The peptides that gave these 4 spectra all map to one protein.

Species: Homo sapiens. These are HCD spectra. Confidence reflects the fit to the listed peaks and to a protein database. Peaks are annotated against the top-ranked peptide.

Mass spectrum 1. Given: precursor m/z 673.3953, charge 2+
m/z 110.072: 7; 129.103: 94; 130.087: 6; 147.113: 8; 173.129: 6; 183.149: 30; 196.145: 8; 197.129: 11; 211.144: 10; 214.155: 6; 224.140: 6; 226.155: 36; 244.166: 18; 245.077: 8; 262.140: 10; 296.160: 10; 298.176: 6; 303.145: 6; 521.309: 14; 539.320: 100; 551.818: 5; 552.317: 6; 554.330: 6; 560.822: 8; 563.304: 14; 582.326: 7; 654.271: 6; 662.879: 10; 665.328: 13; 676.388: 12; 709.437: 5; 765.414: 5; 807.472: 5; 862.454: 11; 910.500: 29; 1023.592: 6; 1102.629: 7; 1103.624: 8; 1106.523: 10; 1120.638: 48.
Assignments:
147.113,y1 +K
244.166,y2 +P
539.320,y5 +PPT
910.500,y9
1023.592,y10 +I
1120.638,y11 +P
560.822,y11^2
226.155,b2 +PK
807.472,b8
1102.629,b11 +PPT
551.818,b11^2
129.103,y1-18
130.087,y1-17
521.309,y5-18
183.149,PI-28 internal
211.144,PI internal
296.160,PPT internal
298.176,PIS internal
582.326,PISNGL internal
552.317,b11^2 isotope
1103.624,b11 isotope
ID: PKPISNGLPPTPK
Probability correct: 99%

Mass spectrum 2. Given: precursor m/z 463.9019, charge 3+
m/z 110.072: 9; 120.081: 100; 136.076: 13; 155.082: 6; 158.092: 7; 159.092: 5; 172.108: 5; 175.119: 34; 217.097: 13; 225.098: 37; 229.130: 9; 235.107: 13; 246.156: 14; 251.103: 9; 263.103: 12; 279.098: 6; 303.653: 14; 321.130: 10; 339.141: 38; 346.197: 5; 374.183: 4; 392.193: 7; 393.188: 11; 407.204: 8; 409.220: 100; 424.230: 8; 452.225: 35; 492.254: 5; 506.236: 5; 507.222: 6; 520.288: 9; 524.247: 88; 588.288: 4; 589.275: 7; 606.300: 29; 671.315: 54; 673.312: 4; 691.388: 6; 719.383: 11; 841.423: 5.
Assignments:
175.119,y1 +R
246.156,y2 +A
409.220,y3 +Y
524.247,y4 +D
671.315,y5 +F
841.423,y7 +GL
225.098,b2 +SH
339.141,b3 +N
452.225,b4 +L
606.300,b6 +PG
303.653,b6^2
719.383,b7 +L
158.092,y1-17
229.130,y2-17
392.193,y3-17
506.236,y4-18
507.222,y4-17
321.130,b3-18
588.288,b6-18
589.275,b6-17
424.230,a4
691.388,a7
155.082,PG internal
235.107,YA internal
251.103,DY-28 internal
263.103,FD internal
279.098,DY internal
110.072,imm. H
120.081,imm. F
136.076,imm. Y
ID: SHNLPGLFDYAR
Probability correct: 99%

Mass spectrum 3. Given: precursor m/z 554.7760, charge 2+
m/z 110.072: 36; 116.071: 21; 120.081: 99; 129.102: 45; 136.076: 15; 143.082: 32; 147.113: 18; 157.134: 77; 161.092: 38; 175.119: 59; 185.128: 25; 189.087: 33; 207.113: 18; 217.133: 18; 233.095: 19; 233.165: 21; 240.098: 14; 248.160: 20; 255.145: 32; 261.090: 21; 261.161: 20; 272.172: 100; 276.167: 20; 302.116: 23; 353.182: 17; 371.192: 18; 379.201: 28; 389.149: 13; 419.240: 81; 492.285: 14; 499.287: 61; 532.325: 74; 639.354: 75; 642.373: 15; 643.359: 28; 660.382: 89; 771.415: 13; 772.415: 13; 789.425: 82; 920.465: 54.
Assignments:
175.119,y1 +R
272.172,y2 +P
419.240,y3 +F
532.325,y4 +L
660.382,y5 +Q
789.425,y6 +E
920.465,y7 +M
189.087,b2 +TS
255.145,y2-17
643.359,y5-17
771.415,y6-18
302.116,b3-18
161.092,a2
233.095,ME-28 internal
233.165,LF-28 internal
261.090,ME internal
261.161,LF internal
353.182,EQL-18 internal
371.192,EQL internal
389.149,MEQ internal
120.081,imm. F
ID: TSMEQLFPR
Probability correct: 99%

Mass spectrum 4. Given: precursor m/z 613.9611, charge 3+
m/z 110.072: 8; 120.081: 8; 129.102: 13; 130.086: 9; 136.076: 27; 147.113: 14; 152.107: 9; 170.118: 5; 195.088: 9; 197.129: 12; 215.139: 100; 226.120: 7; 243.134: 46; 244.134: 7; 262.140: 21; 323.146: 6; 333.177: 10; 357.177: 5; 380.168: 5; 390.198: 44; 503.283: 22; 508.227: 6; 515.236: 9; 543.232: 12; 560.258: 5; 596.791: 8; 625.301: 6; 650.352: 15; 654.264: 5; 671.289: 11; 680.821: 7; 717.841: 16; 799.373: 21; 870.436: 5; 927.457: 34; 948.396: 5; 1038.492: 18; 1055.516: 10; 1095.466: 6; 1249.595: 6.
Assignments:
147.113,y1 +K
262.140,y2 +N(deam)
333.177,y3 +A
390.198,y4 +G
503.283,y5 +L
650.352,y6 +F
870.436,y8 +GY
927.457,y9 +G
1055.516,y10 +Q
596.791,y11^2 +H
1249.595,y12 +G
625.301,y12^2
717.841,y14^2 +GQ
799.373,y15^2 +Y
243.134,b2 +LE
129.102,y1-18
130.086,y1-17
1038.492,y10-17
680.821,y13-17^2
215.139,a2
195.088,GH internal
323.146,QGH internal
357.177,LGAN(deam) internal
380.168,GQGH internal
110.072,imm. H
120.081,imm. F
136.076,imm. Y
ID: LEYGQGHQGGYFLGAN(deam)K
Probability correct: 99%

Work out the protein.
Mitogen-activated protein kinase kinase kinase kinase 3 (MAP4K3, Q8IVH8).

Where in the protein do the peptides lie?
LEYGQGHQGGYFLGANK (377-393), PKPISNGLPPTPK (529-541), TSMEQLFPR (594-602), SHNLPGLFDYAR (626-637).

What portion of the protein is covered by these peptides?
51 of 894 residues covered (6%).